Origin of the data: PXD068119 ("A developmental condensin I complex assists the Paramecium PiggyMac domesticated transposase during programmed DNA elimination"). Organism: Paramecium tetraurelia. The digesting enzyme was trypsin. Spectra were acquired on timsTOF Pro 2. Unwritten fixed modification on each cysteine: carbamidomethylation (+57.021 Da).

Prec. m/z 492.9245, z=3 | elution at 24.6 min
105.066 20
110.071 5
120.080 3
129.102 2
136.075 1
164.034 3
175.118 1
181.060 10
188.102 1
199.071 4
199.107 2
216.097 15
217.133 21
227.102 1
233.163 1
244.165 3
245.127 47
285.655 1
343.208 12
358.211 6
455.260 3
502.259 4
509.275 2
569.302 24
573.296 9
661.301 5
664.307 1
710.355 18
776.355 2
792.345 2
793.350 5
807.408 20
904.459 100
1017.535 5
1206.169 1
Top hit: SQPFIPPHAGSNPK
Conf.: firm, 99%
PTMs: none | Share of listed intensity explained: 74% | Bonds covered: 9 of 13 | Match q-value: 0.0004 | Protein: PiggyBac transposable element-derived protein domain-containing protein (GSPATT00016299001, A0DEK6) | Protein positions: 300-313 | Residues whose order the peaks leave open: S1-Q2, P3-F4, G10-S11, P13-K14
Peak annotations:
b8 904.459
internal-PF 245.127
internal-PF-CO 217.133
y8 807.408
y7 710.355
b2 216.097
b5 573.296
y3 358.211
imm(H) 110.071
y10 1017.535
y5 502.259
b2-NH3 199.071
y2 244.165
imm(F) 120.080
internal-PFIP 455.260
y1-H2O 129.102
y10++ 509.275
a2 188.102